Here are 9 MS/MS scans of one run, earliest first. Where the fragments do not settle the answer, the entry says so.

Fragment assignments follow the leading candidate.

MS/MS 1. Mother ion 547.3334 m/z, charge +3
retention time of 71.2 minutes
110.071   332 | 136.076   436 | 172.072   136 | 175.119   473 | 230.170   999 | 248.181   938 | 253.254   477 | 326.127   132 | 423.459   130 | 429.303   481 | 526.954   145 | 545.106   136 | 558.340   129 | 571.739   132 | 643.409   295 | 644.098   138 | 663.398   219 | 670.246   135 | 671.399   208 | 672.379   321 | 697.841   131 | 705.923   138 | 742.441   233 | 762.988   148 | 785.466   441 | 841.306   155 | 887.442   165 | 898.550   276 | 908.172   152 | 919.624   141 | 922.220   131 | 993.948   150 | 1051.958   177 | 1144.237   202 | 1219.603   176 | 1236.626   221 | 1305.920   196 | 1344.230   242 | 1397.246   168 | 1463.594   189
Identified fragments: 175.119 = y1 +R, 558.340 = y6, 672.379 = y7 +N, 785.466 = y8 +I, 898.550 = y9 +L, 429.303 = b2 +K[+229.1629]A, 671.399 = b4 +NQ, 742.441 = b5 +A, 643.409 = a4, 230.170 = tag ion
Likeliest peptide: K[+229.1629]ANQALINGVAGVR (0.95)
Chemical formula: C68[13C]4H127N22[15N]O20
Order taken from the database: K1-A2, N3-Q4, G9-V13

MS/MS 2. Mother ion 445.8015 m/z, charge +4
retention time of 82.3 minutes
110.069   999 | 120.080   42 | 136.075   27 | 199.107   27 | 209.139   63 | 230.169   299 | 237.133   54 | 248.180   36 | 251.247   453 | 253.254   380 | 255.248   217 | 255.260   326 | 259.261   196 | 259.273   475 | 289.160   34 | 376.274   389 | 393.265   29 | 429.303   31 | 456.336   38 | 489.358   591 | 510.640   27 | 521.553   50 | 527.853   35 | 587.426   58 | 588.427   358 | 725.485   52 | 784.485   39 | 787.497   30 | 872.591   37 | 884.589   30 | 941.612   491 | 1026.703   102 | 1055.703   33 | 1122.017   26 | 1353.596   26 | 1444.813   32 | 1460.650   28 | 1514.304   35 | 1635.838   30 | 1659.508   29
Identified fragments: 376.274 = y1 +K[+229.1629], 489.358 = y2 +I, 588.427 = y3 +V, 725.485 = y4 +H, 587.426 = b1 +[+229.1629]-K[+229.1629], 393.265 = b3++ +PT, 884.589 = b4 +V, 941.612 = b5 +G, 527.853 = b6++ +I, 199.107 = internal PT, 209.139 = internal HV-CO, 237.133 = internal HV, 110.069 = H immonium, 230.169 = tag ion
Likeliest peptide: [+229.1629]-K[+229.1629]PTVGIHVIK[+229.1629] isolated at M+1 (0.99)
Chemical formula: C75[13C]12H150N17[15N]3O18
Order taken from the database: P2-T3

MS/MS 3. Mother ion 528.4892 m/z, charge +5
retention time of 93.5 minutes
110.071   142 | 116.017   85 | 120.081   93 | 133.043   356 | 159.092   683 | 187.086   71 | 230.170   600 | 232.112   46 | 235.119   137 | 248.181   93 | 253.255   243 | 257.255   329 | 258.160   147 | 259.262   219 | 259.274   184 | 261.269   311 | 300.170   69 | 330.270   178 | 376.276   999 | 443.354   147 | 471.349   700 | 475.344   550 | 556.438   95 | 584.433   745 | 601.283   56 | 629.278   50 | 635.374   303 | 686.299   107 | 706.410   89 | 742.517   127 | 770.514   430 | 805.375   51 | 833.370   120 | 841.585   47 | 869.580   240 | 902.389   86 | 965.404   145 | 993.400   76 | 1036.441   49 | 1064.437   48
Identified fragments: 376.276 = y1 +K[+229.1629], 475.344 = y2 +V, 635.374 = y3 +C[+57.0215], 706.410 = y4 +A, 471.349 = b2 +K[+229.1629]L, 584.433 = b3 +I, 770.514 = b4 +W, 869.580 = b5 +V, 330.270 = a1, 443.354 = a2, 556.438 = a3, 742.517 = a4, 841.585 = a5, 235.119 = internal PH, 300.170 = internal IW, 629.278 = internal PHEQH, 686.299 = internal PHEQHG, 110.071 = H immonium, 120.081 = F immonium, 133.043 = C(cam) immonium, 159.092 = W immonium, 230.170 = tag ion
Likeliest peptide: K[+229.1629]LIWVPHEQHGFC[+57.0215]AAC[+57.0215]VK[+229.1629] (0.90)
Chemical formula: C115[13C]8H190N30[15N]2O28S2
Order taken from the database: K1-L2, P6-A14

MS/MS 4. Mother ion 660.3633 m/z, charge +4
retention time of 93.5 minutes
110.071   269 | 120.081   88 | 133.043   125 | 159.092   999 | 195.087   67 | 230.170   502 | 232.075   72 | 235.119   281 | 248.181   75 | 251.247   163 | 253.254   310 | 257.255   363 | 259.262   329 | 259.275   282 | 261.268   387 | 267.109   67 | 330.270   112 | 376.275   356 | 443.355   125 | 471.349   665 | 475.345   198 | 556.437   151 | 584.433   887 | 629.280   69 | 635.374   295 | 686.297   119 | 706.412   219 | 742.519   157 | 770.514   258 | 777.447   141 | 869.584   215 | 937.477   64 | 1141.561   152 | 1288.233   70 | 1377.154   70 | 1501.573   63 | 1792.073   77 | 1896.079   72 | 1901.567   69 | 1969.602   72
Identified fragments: 376.275 = y1 +K[+229.1629], 475.345 = y2 +V, 635.374 = y3 +C[+57.0215], 706.412 = y4 +A, 777.447 = y5 +A, 937.477 = y6 +C[+57.0215], 1141.561 = y8 +GF, 471.349 = b2 +K[+229.1629]L, 584.433 = b3 +I, 770.514 = b4 +W, 869.584 = b5 +V, 330.270 = a1, 443.355 = a2, 556.437 = a3, 742.519 = a4, 195.087 = internal HG, 232.075 = internal C[+57.0215]A, 235.119 = internal PH, 267.109 = internal HE, 629.280 = internal PHEQH, 686.297 = internal PHEQHG, 110.071 = H immonium, 120.081 = F immonium, 133.043 = C(cam) immonium, 159.092 = W immonium, 230.170 = tag ion
Likeliest peptide: K[+229.1629]LIWVPHEQHGFC[+57.0215]AAC[+57.0215]VK[+229.1629] (0.98)
Chemical formula: C115[13C]8H190N30[15N]2O28S2
Order taken from the database: K1-L2, P6-H10, G11-F12

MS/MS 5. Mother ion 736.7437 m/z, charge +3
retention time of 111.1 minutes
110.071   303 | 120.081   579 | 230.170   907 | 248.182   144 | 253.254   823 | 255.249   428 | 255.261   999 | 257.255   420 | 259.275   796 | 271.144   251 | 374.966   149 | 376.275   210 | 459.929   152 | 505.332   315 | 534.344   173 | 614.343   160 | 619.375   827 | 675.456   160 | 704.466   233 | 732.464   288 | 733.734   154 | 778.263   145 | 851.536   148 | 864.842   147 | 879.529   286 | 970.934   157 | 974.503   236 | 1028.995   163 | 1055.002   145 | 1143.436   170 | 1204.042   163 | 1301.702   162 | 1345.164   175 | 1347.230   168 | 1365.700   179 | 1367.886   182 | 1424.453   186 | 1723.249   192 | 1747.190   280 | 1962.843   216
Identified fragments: 376.275 = y1 +K[+229.1629], 534.344 = y3 +GT, 974.503 = y7, 505.332 = b2 +K[+229.1629]F, 619.375 = b3 +N, 732.464 = b4 +L, 879.529 = b5 +F, 704.466 = a4, 851.536 = a5, 120.081 = F immonium, 230.170 = tag ion
Likeliest peptide: K[+229.1629]FNLFLQNPNDNGTK[+229.1629] (0.85)
Chemical formula: C94[13C]8H160N24[15N]2O28
Order taken from the database: K1-F2, L6-N8, P9-N12, G13-T14

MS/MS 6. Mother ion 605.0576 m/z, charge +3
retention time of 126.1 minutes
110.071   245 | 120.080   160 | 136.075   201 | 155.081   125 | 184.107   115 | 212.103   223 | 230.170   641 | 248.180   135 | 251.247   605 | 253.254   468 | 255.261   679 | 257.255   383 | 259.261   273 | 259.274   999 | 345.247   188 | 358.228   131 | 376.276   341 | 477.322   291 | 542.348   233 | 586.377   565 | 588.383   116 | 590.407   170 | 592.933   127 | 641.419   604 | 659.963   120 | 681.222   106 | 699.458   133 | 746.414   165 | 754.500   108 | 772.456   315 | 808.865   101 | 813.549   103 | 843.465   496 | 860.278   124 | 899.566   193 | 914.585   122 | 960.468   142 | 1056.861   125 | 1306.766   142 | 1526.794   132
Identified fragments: 376.276 = y1 +K[+229.1629], 477.322 = y2 +T, 590.407 = y3 +L, 914.585 = y6 +PNL, 586.377 = b3 +IK[+229.1629]D, 699.458 = b4 +L, 899.566 = b6 +LS, 230.170 = tag ion
Likeliest peptide: IK[+229.1629]DLLSPNLLTK[+229.1629] (0.99)
Chemical formula: C78[13C]8H151N17[15N]2O22
Order taken from the database: I1-D3, L5-S6, P7-L9

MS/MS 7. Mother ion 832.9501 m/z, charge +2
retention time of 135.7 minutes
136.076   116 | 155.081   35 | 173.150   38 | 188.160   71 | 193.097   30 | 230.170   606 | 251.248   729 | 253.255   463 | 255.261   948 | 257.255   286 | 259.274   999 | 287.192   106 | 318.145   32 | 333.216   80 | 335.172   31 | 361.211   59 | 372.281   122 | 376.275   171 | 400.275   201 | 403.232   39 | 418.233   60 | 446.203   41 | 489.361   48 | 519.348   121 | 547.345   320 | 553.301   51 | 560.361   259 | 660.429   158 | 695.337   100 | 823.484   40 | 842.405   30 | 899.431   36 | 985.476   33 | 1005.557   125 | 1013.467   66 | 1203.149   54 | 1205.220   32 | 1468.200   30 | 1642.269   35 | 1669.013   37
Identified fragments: 376.275 = y1 +K[+229.1629], 489.361 = y2 +L, 823.484 = y5 +GNY, 361.211 = b1 +[+229.1629]-M, 418.233 = b2 +G, 695.337 = b4 +YN, 842.405 = b5 +F, 899.431 = b6 +G, 1013.467 = b7 +N, 333.216 = a1, 553.301 = a3, 985.476 = a7, 136.076 = Y immonium, 230.170 = tag ion
Likeliest peptide: [+229.1629]-MGYNFGNYLK[+229.1629] (0.90)
Chemical formula: C72[13C]8H119N15[15N]2O19S
Order taken from the database: Y3-N4

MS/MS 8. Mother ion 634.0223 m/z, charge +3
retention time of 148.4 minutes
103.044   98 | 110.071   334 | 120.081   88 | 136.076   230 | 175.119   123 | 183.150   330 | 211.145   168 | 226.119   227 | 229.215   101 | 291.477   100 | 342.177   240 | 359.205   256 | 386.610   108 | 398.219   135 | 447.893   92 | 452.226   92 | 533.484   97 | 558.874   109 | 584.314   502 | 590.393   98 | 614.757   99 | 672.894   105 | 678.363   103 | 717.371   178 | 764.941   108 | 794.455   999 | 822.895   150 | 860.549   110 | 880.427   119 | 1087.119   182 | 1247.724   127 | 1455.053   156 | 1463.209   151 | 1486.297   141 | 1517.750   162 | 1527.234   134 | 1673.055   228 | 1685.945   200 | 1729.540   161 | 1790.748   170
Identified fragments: 175.119 = y1 +R, 359.205 = y3 +PS, 584.314 = y5 +PQ, 794.455 = y7 +PL, 398.219 = b3 +IFH, 717.371 = b6 +TFA, 880.427 = b7 +Y, 342.177 = y3-NH3, 183.150 = internal IP-CO, 211.145 = internal IP, 226.119 = internal PQ, 110.071 = H immonium, 120.081 = F immonium, 136.076 = Y immonium
Likeliest peptide: IFHTFAYLIPLPQPSR (0.90)
Chemical formula: C93H138N22O21
Order taken from the database: I1-H3, T4-A6, P10-L11, P12-Q13, P14-S15

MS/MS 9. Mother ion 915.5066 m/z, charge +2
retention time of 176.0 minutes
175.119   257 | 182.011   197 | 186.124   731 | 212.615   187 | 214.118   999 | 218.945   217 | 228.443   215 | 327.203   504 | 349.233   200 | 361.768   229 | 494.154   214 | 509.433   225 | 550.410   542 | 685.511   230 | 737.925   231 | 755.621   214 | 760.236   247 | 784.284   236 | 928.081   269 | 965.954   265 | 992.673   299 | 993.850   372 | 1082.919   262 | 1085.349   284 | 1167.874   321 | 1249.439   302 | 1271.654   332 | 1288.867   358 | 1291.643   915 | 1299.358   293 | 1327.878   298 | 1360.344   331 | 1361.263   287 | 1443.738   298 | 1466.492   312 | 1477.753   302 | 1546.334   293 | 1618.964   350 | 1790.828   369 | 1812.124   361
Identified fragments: 175.119 = y1 +R, 1291.643 = y11, 214.118 = b2 +NV, 327.203 = b3 +L, 1443.738 = b13, 186.124 = a2
Likeliest peptide: NVLLVPSYEALDELVR (0.50)

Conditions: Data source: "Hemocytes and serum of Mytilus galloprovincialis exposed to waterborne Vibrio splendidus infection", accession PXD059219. The biological material was derived from Mytilus galloprovincialis. Hemolymph pools centrifuged into hemocytes and serum; urea/thiourea/CHAPS lysis, acetone precipitation, TCEP/IAA, trypsin digestion; TMT-10plex labelling (5 control, 5 infected), high-pH reversed-phase fractionation into 8 fractions; nanoLC-MS/MS on LTQ-Orbitrap Elite. Sample conditions: run type: fraction series; material: hemocytes; tmt mix: 5 control and 5 Vibrio splendidus infected pools; fraction: high pH fraction 8. Enzyme: trypsin. Run on LTQ Orbitrap Elite.